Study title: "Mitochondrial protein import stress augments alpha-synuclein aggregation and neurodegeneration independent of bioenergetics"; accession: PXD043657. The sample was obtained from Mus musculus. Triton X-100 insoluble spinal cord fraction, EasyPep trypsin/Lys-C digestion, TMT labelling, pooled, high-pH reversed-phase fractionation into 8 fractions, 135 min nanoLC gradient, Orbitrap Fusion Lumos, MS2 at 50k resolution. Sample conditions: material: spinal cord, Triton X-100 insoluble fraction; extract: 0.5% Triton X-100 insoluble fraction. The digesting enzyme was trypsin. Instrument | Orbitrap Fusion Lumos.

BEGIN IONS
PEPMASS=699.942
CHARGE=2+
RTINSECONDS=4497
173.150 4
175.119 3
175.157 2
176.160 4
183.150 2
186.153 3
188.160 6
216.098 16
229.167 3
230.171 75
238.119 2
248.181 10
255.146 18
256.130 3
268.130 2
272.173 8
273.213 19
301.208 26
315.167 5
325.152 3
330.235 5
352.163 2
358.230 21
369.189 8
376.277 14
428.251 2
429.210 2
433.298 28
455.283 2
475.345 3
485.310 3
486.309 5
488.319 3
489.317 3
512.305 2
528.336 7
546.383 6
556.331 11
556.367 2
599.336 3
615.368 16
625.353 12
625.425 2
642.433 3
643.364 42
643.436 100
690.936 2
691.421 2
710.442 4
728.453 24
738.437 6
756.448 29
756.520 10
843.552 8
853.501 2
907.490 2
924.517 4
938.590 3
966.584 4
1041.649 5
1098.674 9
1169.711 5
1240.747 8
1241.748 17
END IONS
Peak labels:
376.277 → y1 +K[TMT6plex]
433.298 → y2 +G
546.383 → y3 +L
643.436 → y4 +P
756.520 → y5 +L
843.552 → y6 +S
1041.649 → y8 +PT
1098.674 → y9 +G
301.208 → b1 +[TMT6plex]-A
358.230 → b2 +G
455.283 → b3 +P
556.331 → b4 +T
643.364 → b5 +S
756.448 → b6 +L
853.501 → b7 +P
966.584 → b8 +L
625.425 → y4-H2O
625.353 → b5-H2O
738.437 → b6-H2O
273.213 → a1
330.235 → a2
528.336 → a4
615.368 → a5
728.453 → a6
938.590 → a8
690.936 → precursor-H2O++
238.119 → internal GPT-H2O
256.130 → internal GPT
230.171 → intact tag
Call: [TMT6plex]-AGPTSLPLGK[TMT6plex], 99%
Modifications: a TMT 6/10/11-plex tag on the N-terminus and a TMT 6/10/11-plex tag on K10
Molecular formula: C58[13C]8H113N13[15N]2O17
Bond coverage: 9 of 9
Source protein: Breast carcinoma-amplified sequence 1 homolog (Bcas1, Q80YN3)
Position in protein: 410-419
Species: Mus musculus
Neutral mass: 1397.869 Da
Stretches of unproven order: none